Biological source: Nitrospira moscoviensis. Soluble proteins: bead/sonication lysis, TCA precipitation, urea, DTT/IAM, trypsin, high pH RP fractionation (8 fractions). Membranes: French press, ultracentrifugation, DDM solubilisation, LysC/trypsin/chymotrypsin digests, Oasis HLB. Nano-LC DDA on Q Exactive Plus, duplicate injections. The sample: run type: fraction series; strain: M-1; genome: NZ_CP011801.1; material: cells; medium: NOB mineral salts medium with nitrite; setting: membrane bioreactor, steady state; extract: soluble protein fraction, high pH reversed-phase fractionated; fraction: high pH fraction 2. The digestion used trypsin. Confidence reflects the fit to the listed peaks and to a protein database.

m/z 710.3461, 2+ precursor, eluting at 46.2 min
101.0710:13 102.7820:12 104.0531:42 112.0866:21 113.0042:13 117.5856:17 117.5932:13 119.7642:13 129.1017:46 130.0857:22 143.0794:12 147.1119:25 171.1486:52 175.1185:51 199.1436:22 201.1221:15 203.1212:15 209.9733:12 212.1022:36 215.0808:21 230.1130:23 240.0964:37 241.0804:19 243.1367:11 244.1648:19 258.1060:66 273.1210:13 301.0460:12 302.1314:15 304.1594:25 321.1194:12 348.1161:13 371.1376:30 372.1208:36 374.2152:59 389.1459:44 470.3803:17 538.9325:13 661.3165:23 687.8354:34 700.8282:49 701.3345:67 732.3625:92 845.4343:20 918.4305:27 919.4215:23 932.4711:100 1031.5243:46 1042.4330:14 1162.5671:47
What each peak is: y(1) +R 175.1185; y(4) +AAG 374.2152; y(7) +TAD 661.3165; y(8) +A 732.3625; y(9) +I 845.4343; y(10) +S 932.4711; y(11) +V 1031.5243; y(12) +M 1162.5671; b(2) +QE 258.1060; b(3) +M 389.1459; b(2)-H2O 240.0964; b(2)-NH3 241.0804; b(3)-H2O 371.1376; b(3)-NH3 372.1208; a(1) 101.0710; a(2) 230.1130; prec-H2O++ 701.3345; internal AA 143.0794; internal SI 201.1221; immonium M 104.0531; immonium R-NH3 112.0866
Putative IDs:
#1 QEMVSIATADAAGR (confidence 0.99)
Molecular formula: C57H98N18O22S
Calculated mass: 1418.6824 Da
Backbone bonds with an ion: 8 of 13
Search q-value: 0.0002
From protein: Pyridoxamine 5'-phosphate oxidase N-terminal domain-containing protein (NITMOv2_1496, A0A0K2GBG9)
Residues: 49-62
Precursor neutral mass: 1418.678 Da